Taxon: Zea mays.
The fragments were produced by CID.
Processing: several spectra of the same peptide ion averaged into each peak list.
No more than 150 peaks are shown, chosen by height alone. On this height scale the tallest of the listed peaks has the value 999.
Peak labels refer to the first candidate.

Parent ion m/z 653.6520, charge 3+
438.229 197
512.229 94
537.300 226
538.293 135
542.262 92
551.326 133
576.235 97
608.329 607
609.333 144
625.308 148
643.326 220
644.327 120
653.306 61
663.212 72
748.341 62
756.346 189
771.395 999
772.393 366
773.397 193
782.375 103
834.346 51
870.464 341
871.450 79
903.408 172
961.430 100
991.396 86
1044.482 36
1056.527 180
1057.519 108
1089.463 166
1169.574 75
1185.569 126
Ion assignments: 438.229: y3 +YQK | 537.300: y4 +V | 608.329: y5 +A | 771.395: y6 +Y | 870.464: y7 +V | 1056.527: y9 +GE | 1185.569: y10 +E | 643.326: b6 | 903.408: b8 +ME | 1089.463: b10 +GE | 625.308: b6-H2O | 756.346: b7-H2O | 609.333: y5 iso1 | 644.327: b6 iso1 | 772.393: y6 iso1 | 773.397: y6 iso2 | 1057.519: y9 iso1
Ranked matches:
- IVDVDTMEGEVYAVYQK 99%
Modifications: none | Molecular formula: C87H135N19O30S